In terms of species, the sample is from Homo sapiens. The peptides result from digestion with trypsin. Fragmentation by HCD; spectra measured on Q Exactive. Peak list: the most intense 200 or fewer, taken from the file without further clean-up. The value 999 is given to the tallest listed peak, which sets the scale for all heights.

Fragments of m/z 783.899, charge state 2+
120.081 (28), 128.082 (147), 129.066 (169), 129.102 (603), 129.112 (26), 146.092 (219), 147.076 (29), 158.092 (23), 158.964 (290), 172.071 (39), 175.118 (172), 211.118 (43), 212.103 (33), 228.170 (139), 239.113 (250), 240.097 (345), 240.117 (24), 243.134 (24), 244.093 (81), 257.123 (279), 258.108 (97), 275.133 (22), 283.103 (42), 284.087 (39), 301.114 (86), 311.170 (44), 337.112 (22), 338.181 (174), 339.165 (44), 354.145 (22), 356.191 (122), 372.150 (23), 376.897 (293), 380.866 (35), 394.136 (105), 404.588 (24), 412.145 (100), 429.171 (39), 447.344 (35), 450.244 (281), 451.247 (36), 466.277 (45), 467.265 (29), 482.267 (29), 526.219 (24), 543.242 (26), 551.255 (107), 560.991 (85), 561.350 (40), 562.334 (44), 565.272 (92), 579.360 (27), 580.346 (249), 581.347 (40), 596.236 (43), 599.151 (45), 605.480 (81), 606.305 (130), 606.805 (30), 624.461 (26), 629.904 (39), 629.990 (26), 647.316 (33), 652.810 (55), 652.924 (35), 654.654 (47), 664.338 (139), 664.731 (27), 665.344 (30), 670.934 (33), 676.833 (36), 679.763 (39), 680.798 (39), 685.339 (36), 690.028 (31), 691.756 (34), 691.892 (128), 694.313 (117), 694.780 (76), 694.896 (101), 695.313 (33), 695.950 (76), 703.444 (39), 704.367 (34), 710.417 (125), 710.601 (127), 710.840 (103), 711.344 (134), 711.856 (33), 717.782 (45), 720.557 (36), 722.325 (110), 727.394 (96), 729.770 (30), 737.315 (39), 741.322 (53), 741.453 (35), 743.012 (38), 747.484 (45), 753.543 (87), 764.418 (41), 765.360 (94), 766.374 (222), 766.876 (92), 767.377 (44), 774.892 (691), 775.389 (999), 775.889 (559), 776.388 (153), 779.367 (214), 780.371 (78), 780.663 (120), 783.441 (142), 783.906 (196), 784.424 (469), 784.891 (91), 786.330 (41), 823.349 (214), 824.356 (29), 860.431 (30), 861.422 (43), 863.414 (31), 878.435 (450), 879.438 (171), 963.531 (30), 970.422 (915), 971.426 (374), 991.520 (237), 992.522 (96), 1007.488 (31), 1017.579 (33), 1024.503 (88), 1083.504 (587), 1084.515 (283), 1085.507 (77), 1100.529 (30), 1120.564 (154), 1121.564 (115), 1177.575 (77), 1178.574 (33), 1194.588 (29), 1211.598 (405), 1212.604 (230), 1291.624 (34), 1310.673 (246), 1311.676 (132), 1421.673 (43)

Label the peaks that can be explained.
120.081 F immonium, 129.112 R immonium, 158.092 y1-NH3, 175.118 y1, 228.170 int(VK), 239.113 b2-H2O, 240.097 b2-NH3, 240.117 b2-H2O iso1, 257.123 b2, 338.181 b3-H2O, 339.165 b3-NH3, 356.191 b3, 450.244 y3, 451.247 y3 iso1, 466.277 b4-H2O, 467.265 b4-NH3, 565.272 y4, 579.360 b5-H2O, 580.346 b5-NH3, 581.347 b5-NH3 iso1, 606.305 y9++, 606.805 y9++ iso1, 694.313 y5, 695.313 y5 iso1, 774.892 prec-H2O++, 775.389 prec-NH3++, 775.889 prec-NH3++ iso1, 776.388 prec-NH3++ iso2, 823.349 y6, 824.356 y6 iso1, 970.422 y7, 971.426 y7 iso1, 1083.504 y8, 1084.515 y8 iso1, 1100.529 b9-NH3, 1211.598 y9, 1212.604 y9 iso1, 1310.673 y10, 1311.676 y10 iso1

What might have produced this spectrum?
1. QQVKIFEEDFQR	very high